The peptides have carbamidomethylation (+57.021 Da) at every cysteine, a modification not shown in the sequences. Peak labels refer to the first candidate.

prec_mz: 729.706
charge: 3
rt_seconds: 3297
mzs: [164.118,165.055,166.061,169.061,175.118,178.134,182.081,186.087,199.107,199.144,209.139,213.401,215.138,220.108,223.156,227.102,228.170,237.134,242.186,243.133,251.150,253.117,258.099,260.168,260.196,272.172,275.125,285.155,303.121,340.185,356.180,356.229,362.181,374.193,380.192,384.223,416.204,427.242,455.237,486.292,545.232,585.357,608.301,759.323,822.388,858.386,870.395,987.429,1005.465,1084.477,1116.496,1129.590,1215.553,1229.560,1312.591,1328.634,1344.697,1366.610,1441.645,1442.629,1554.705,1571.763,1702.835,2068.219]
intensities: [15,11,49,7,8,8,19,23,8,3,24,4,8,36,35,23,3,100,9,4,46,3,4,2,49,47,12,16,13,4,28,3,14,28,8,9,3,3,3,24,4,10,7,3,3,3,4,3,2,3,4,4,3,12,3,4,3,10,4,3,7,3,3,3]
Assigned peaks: {"y2 +LK": 260.196, "y4 +PE": 486.292, "y5 +V": 585.357, "y10": 1129.590, "b2 +VH": 237.134, "b3 +H": 374.193, "y2-H2O": 242.186, "b3-H2O": 356.180, "a2": 209.139, "internal PEL": 340.185, "internal HLE-H2O": 362.181, "internal HLE": 380.192}
Sequence: VHHLELDVDGDRTDVPELK [strong]
Elemental formula: C94H151N27O33; Neutral mass: 2186.096 Da

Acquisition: The sample was taken from Microbacterium sp. LEw-1055. Sample conditions: strain: Viu22. Cleaved with trypsin. Spectra were acquired on Q Exactive HF.